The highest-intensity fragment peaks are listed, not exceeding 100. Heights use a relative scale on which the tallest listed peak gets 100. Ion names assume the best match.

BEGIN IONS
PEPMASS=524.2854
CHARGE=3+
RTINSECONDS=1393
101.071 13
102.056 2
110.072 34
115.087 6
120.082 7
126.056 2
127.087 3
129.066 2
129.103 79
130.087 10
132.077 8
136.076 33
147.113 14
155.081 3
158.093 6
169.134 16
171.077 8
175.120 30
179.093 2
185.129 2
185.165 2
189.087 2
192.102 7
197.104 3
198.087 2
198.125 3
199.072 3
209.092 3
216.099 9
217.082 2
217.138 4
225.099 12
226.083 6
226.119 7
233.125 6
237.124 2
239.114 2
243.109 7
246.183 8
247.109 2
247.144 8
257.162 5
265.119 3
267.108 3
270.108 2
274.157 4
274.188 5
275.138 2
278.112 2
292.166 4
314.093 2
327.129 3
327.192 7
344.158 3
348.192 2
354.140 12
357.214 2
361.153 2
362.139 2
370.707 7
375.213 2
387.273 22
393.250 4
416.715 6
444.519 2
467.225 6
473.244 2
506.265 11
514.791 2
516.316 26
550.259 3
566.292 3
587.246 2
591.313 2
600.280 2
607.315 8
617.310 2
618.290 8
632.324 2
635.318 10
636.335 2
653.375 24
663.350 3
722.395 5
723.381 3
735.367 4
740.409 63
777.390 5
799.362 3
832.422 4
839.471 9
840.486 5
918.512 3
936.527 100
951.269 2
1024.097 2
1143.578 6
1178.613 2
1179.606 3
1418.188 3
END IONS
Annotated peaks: 175.120 y1 +R, 274.188 y2 +V, 387.273 y3 +L, 516.316 y4 +E, 653.375 y5 +H, 327.192 y5^2, 740.409 y6 +S, 370.707 y6^2, 839.471 y7 +V, 936.527 y8 +P, 292.166 b2 +KY, 635.318 b5 +TNQ, 158.093 y1-NH3, 257.162 y2-NH3, 722.395 y6-H2O, 723.381 y6-NH3, 918.512 y8-H2O, 274.157 b2-H2O, 275.138 b2-NH3, 617.310 b5-H2O, 618.290 b5-NH3, 197.104 internal SH-CO, 198.087 internal TN-H2O, 198.125 internal QP-CO, 216.099 internal TN, 225.099 internal SH, 226.119 internal QP, 237.124 internal YT-CO, 239.114 internal HE-CO, 243.109 internal NQ, 247.109 internal YT-H2O, 265.119 internal YT, 267.108 internal HE, 344.158 internal TNQ, 354.140 internal SHE, 467.225 internal SHEL, 663.350 internal PVSHEL, 101.071 Q immonium, 102.056 E immonium, 110.072 H immonium, 136.076 Y immonium
Candidate sequences:
  KYTNQPVSHELVR | firm
Modifications: none
Chemical formula: C69H111N21O21
Theoretical neutral mass: 1569.8263 Da
Error: +5.1 ppm
Cleavages seen: 9 of 12
From protein: Nitroreductase domain-containing protein (HMPREF9195_00928, A0AA87NMA9)
Protein positions: 15-27
Measured neutral mass: 1569.834 Da
Residues whose order the peaks leave open: K1-Y2, T3-Q5

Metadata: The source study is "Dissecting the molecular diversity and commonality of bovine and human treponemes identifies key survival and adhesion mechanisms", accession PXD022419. Sample conditions: material: cell pellet. Peptides were produced with trypsin as the protease. These spectra were measured on Q Exactive.